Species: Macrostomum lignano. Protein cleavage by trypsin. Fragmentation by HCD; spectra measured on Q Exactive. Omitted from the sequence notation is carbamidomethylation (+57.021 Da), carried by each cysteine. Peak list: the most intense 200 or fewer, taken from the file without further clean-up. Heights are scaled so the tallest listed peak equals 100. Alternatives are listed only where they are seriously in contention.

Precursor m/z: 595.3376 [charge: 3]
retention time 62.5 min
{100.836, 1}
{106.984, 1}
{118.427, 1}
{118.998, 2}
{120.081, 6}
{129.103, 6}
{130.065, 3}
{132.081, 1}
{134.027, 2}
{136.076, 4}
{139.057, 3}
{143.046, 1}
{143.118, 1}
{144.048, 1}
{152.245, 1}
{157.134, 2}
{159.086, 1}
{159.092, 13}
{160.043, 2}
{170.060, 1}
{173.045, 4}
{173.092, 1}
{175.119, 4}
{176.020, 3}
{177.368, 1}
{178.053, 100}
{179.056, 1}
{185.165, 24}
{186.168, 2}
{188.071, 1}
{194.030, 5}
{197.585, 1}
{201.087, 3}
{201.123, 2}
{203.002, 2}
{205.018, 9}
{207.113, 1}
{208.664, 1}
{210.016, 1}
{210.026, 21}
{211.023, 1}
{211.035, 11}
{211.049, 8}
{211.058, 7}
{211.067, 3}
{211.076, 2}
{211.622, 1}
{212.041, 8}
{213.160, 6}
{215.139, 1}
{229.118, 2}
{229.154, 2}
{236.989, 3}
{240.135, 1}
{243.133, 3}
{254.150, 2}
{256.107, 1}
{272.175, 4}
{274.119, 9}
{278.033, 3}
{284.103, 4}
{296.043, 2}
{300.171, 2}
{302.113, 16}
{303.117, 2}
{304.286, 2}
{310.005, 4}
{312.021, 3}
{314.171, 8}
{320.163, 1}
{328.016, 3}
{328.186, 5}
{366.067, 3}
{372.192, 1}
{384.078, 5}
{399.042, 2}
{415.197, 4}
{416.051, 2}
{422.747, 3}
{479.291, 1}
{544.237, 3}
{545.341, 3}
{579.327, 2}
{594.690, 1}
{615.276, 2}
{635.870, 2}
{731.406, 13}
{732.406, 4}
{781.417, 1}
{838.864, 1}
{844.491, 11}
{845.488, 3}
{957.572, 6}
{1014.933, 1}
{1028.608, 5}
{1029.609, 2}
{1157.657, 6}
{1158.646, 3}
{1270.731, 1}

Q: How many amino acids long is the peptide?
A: 15 residues in total.

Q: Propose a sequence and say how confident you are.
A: VLDWIEAIIGEKLER
Certainty: 0.99

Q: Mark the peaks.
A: 159.092 (immonium W) | 175.119 (y1) | 185.165 (a2) | 186.168 (a2 isotope) | 213.160 (b2) | 314.171 (int(IEA)) | 328.186 (b3) | 415.197 (int(LDW)) | 422.747 (y7^2+) | 479.291 (y8^2+) | 544.237 (int(DWIE)) | 545.341 (y4) | 579.327 (y10^2+) | 635.870 (y11^2+) | 731.406 (y6) | 732.406 (y6 isotope) | 844.491 (y7) | 845.488 (y7 isotope) | 957.572 (y8) | 1028.608 (y9) | 1029.609 (y9 isotope) | 1157.657 (y10) | 1270.731 (y11)

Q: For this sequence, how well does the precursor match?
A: The calculated value is m/z 595.3366, and the resulting error is +1.7 ppm.

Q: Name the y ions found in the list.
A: y1, y4, y6, y7, y8, y9, y10 and y11.